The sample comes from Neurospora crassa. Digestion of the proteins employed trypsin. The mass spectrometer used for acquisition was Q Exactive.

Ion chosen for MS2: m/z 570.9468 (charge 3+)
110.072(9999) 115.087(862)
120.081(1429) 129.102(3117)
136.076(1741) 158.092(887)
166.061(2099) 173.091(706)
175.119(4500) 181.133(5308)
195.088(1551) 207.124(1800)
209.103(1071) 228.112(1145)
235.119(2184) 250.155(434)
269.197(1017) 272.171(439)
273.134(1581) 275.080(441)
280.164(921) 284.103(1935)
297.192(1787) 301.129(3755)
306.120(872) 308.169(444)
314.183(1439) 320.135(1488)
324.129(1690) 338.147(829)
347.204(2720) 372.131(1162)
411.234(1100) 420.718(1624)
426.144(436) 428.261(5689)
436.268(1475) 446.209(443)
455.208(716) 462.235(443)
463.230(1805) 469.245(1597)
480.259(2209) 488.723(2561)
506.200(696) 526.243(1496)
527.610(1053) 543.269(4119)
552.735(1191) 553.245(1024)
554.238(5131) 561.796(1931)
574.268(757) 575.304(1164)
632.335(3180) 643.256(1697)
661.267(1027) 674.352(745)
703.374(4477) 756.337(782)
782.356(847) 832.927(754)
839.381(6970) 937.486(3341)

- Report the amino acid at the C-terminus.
  Arginine [R].

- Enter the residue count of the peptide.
  16 residues long.

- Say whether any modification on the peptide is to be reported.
  No, nothing to report.

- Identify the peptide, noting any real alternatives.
  EAHEGHLPHAGLDATR
Conf.: 0.99

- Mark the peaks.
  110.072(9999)[immonium H] 115.087(862)[?]
120.081(1429)[?] 129.102(3117)[?]
136.076(1741)[?] 158.092(887)[y1-17]
166.061(2099)[?] 173.091(706)[a2]
175.119(4500)[y1] 181.133(5308)[?]
195.088(1551)[?] 207.124(1800)[?]
209.103(1071)[?] 228.112(1145)[?]
235.119(2184)[?] 250.155(434)[?]
269.197(1017)[?] 272.171(439)[?]
273.134(1581)[?] 275.080(441)[?]
280.164(921)[?] 284.103(1935)[?]
297.192(1787)[?] 301.129(3755)[?]
306.120(872)[internal HEG-18] 308.169(444)[internal GHL]
314.183(1439)[?] 320.135(1488)[b3-18]
324.129(1690)[internal HEG] 338.147(829)[b3]
347.204(2720)[y3] 372.131(1162)[?]
411.234(1100)[?] 420.718(1624)[y8^2]
426.144(436)[?] 428.261(5689)[?]
436.268(1475)[?] 446.209(443)[?]
455.208(716)[?] 462.235(443)[y4]
463.230(1805)[?] 469.245(1597)[y9^2]
480.259(2209)[?] 488.723(2561)[?]
506.200(696)[b5-18] 526.243(1496)[?]
527.610(1053)[?] 543.269(4119)[?]
552.735(1191)[?] 553.245(1024)[?]
554.238(5131)[?] 561.796(1931)[?]
574.268(757)[?] 575.304(1164)[y5]
632.335(3180)[y6] 643.256(1697)[b6-18]
661.267(1027)[b6] 674.352(745)[?]
703.374(4477)[y7] 756.337(782)[b7-18]
782.356(847)[?] 832.927(754)[?]
839.381(6970)[?] 937.486(3341)[y9]

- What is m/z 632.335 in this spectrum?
  m/z 632.335 corresponds to y6, i.e. the last 6 residues (GLDATR), charge 1+.

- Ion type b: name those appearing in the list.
  b3 and b6.